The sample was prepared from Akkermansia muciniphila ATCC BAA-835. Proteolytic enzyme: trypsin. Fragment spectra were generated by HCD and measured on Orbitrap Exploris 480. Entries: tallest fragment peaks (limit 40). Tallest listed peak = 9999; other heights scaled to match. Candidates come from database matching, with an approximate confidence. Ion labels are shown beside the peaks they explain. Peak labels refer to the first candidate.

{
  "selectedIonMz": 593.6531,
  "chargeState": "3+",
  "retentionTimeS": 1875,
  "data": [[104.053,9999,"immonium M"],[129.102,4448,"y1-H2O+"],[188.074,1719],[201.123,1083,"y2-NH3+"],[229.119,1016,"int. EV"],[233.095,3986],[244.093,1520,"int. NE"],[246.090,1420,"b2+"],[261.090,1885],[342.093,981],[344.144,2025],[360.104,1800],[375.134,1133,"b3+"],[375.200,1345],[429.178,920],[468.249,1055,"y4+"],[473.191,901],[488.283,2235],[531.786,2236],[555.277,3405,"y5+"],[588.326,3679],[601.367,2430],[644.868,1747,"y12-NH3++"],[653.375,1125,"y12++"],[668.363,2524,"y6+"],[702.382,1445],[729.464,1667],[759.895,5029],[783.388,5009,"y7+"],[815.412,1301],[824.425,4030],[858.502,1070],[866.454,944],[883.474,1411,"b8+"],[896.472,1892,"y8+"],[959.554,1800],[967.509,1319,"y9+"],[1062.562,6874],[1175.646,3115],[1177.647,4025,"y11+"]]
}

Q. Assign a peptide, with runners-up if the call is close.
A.
1) MNEVKPIALDLSSYAK (99%)
Apparently also in the isolation window: MEDDIICTEKIIAER (3+), giving b2+ 261.090, y3+ 375.200, y4+ 488.283, y5+ 601.367, y6+ 729.464, y7+ 858.502, y8+ 959.554, y9+ 1062.562, y10+ 1175.646